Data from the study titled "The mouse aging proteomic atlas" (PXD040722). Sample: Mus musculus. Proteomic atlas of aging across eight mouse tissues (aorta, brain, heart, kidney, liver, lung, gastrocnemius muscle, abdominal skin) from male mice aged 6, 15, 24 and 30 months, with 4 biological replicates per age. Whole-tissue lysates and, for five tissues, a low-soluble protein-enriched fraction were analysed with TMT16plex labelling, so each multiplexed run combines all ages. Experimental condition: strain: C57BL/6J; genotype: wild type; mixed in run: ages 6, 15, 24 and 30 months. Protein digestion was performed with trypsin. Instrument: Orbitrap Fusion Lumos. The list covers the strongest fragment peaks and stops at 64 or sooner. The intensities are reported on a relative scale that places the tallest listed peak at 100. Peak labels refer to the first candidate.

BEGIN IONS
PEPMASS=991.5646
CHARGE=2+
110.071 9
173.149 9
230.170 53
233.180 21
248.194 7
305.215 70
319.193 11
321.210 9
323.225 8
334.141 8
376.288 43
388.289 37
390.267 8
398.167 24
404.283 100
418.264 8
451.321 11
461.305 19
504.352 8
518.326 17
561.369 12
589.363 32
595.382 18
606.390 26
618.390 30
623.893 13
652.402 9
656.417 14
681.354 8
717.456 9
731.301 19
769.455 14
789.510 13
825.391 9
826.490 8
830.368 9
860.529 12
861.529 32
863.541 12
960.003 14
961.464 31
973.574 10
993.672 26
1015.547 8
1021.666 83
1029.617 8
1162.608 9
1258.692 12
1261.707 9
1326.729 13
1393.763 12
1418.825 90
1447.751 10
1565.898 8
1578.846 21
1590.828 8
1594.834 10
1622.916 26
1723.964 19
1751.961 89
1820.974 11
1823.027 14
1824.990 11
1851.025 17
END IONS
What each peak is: 961.464 -> y(10) | 1393.763 -> y(11) +K(tmtpro) | 1578.846 -> y(14) +GGA | 404.283 -> b(1) +(tmtpro)-V | 461.305 -> b(2) +G | 518.326 -> b(3) +G | 589.363 -> b(4) +A | 1021.666 -> b(5) +K(tmtpro) | 595.382 -> b(7)(2+) +PA | 623.893 -> b(8)(2+) +G | 652.402 -> b(9)(2+) +G | 1418.825 -> b(10) +D | 1565.898 -> b(11) +F | 1622.916 -> b(12) +G | 1751.961 -> b(13) +E | 1851.025 -> b(14) +V | 376.288 -> a(1) | 561.369 -> a(4) | 993.672 -> a(5) | 1723.964 -> a(13) | 1823.027 -> a(14) | 334.141 -> FGE internal | 398.167 -> PAGGD internal | 618.390 -> GGAK(tmtpro) internal | 305.215 -> intact tag
Putative peptide: (tmtpro)-VGGAK(tmtpro)PAGGDFGEVL, almost certain
PTMs: a TMTpro tag on the N-terminus and a TMTpro tag on K5
Formula: C77[13C]14H146N18[15N]4O26
Bonds covered: 13 of 14
Protein: Tumor protein D52 (Tpd52, Q62393)
Location: 187-201
Precursor neutral mass: 1981.115 Da
Cleavage: one end was not made by the enzyme